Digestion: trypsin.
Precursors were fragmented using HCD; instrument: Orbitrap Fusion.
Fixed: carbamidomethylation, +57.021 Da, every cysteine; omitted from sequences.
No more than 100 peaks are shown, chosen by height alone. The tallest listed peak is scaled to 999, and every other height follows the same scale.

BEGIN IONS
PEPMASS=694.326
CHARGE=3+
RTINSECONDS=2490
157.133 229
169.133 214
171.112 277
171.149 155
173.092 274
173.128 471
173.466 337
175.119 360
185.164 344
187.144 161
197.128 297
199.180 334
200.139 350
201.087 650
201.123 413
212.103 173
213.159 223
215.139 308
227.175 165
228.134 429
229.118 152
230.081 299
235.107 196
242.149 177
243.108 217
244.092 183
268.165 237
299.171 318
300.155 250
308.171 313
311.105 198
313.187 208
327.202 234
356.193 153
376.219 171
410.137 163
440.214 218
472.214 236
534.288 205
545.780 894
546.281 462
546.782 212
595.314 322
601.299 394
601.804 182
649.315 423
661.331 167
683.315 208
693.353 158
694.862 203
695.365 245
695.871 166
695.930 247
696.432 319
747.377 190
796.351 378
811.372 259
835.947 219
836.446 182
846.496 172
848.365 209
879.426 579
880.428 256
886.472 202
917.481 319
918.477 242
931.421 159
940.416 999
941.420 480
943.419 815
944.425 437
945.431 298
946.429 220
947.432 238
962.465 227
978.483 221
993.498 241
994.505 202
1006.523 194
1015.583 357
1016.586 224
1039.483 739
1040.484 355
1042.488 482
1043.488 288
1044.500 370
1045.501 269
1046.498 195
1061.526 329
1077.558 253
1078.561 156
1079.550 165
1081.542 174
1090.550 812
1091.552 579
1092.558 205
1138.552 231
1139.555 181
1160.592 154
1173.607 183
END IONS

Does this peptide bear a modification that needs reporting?
Yes (oxidation on M12).

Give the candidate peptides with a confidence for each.
GIHPDYQEVVFM(+15.99)DSATGAK [99%]

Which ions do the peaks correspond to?
376.22 y4, 534.29 y6, 649.32 y7, 796.35 y8, 943.42 y9, 472.21 y9(2+), 1042.49 y10, 171.11 b2, 308.17 b3, 683.32 b6, 811.37 b7, 940.42 b8, 1039.48 b9, 1138.55 b10, 200.14 y2-18, 201.12 y2-17, 879.43 y9-64, 440.21 y9-64(2+), 978.48 y10-64, 1077.56 y11-64, 410.14 internal FM(+15.99)D, 880.43 y9-64 13C, 941.42 b8 13C, 944.43 y9 13C, 945.43 y9 13C2, 946.43 y9 13C3, 1040.48 b9 13C, 1043.49 y10 13C, 1044.50 y10 13C2, 1045.50 y10 13C3, 1078.56 y11-64 13C, 1139.56 b10 13C

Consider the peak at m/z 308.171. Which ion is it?
You are looking at b3 at m/z 308.171, which corresponds to the first 3 residues (GIH), charge 1+.

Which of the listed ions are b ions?
b2, b3, b6, b7, b8, b9 and b10.

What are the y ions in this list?
y4, y6, y7, y8, y9 and y10.